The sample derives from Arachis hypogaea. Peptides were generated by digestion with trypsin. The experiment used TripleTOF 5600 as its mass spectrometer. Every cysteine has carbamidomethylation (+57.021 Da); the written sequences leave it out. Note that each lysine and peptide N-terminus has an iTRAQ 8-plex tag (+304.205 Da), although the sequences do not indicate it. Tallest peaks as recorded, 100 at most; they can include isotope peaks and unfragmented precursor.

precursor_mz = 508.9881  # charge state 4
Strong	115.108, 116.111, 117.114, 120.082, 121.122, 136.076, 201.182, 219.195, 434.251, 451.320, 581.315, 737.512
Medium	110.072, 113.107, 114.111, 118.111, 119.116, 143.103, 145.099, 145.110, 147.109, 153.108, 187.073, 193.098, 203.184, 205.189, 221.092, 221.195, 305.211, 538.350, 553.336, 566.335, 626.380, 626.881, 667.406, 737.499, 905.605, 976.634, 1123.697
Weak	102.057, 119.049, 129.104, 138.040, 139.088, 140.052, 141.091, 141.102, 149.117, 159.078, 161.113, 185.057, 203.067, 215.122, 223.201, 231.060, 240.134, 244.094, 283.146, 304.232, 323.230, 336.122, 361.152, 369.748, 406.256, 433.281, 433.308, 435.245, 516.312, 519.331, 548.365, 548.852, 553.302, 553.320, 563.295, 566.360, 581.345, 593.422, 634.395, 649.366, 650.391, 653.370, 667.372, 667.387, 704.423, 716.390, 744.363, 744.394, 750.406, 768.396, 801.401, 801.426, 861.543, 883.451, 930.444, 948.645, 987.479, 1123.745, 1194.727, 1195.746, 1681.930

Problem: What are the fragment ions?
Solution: [(451.320, "y1 +K"), (566.335, "y2 +D"), (653.370, "y3 +S"), (768.396, "y4 +D"), (434.251, "b1 +E"), (581.315, "b2 +F"), (744.394, "b3 +Y"), (801.401, "b4 +G"), (930.444, "b5 +E"), (987.479, "b6 +G"), (406.256, "a1"), (553.336, "a2"), (716.390, "a3"), (136.076, "Imm-Y"), (305.211, "tag ion"), (113.107, "reporter ion"), (114.111, "reporter ion"), (115.108, "reporter ion"), (116.111, "reporter ion"), (117.114, "reporter ion"), (118.111, "reporter ion"), (119.116, "reporter ion"), (121.122, "reporter ion")]

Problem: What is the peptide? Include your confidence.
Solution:
1. EFYGEGYDDSDK | very strong
Another precursor seems to contribute: KPAAFAGIESK (4+, m/z 508.56): y3 667.387, b4 976.634, b5 1123.697, b6 1194.727